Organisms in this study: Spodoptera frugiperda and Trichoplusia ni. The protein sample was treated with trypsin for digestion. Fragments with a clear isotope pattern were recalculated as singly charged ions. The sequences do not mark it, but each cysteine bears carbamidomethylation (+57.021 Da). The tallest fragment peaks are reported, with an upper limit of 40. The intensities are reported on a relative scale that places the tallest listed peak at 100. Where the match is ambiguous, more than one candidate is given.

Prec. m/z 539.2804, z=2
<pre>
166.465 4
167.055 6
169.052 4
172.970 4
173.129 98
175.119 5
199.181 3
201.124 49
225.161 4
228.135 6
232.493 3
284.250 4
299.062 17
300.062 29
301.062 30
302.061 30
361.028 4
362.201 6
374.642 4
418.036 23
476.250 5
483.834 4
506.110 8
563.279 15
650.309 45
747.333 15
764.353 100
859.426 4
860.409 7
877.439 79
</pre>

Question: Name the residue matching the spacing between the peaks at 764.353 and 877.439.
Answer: The match is leucine or isoleucine (L/I): gap 113.086, residue mass 113.084.

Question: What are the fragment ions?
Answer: 173.129 (a2+); 201.124 (b2+); 228.135 (int(LN)); 362.201 (y4+); 476.250 (y5+); 563.279 (y6+); 650.309 (y7+); 747.333 (y8-NH3+); 764.353 (y8+); 859.426 (y9-H2O+); 860.409 (b9+); 877.439 (y9+)

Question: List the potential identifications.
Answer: {"SLLNSSNSGAK": "99%"}

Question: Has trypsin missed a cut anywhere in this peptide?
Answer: No missed sites.

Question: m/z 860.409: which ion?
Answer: The signal at m/z 860.409 is annotated b9+: the first 9 residues (SLLNSSNSG), charge 1+.

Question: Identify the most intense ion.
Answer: The peak at m/z 764.353 belongs to y8+, i.e. the last 8 residues (NSSNSGAK), charge 1+.

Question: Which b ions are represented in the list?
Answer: b2 and b9.